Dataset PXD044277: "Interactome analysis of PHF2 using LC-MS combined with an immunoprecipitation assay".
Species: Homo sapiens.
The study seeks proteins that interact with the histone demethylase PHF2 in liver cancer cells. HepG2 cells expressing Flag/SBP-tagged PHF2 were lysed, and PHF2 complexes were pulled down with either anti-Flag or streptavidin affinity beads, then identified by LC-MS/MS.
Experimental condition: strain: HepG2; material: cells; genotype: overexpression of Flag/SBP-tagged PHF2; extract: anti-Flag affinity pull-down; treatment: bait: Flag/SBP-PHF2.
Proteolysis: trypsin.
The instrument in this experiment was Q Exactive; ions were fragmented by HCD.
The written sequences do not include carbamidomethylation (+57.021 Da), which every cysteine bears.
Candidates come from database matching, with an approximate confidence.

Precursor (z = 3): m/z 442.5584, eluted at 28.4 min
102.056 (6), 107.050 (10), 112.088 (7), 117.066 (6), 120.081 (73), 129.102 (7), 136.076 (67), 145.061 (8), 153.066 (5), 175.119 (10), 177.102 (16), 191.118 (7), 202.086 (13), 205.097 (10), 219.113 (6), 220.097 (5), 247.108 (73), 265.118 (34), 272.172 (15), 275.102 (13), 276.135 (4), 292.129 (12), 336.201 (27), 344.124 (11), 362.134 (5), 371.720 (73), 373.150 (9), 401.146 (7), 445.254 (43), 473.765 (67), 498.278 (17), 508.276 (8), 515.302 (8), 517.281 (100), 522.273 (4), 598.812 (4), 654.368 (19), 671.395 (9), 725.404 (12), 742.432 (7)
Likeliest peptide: EYSGFAGVSRPR (0.99)
Modifications: none
Elemental formula: C58H88N18O18
Calculated monoisotopic mass: 1324.6524 Da
Precursor mass error: +0.7 ppm
Matched intensity: 83%
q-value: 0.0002
Protein: Bcl-2-associated transcription factor 1 (BCLAF1, Q9NYF8)
Protein positions: 785-796
Neutral mass: 1324.653 Da
Order taken from the database: G7-V8, S9-R10
Fragment annotation:
- y1, 175.119
- y2, 272.172
- y4, 515.302
- y6, 671.395
- y6²⁺, 336.201
- y7, 742.432
- y7²⁺, 371.720
- y8²⁺, 445.254
- y9²⁺, 473.765
- y10²⁺, 517.281
- y11²⁺, 598.812
- y4-NH3, 498.278
- y6-NH3, 654.368
- y7-NH3, 725.404
- y10-H2O²⁺, 508.276
- b2-H2O, 275.102
- b3-H2O, 362.134
- a1, 102.056
- a2, 265.118
- internal SG-CO, 117.066
- internal SG, 145.061
- internal GF-CO, 177.102
- internal FA-CO, 191.118
- internal GF, 205.097
- internal FA, 219.113
- internal GFA, 276.135
- internal SGF, 292.129
- immonium R-NH3, 112.088
- immonium F, 120.081
- immonium Y, 136.076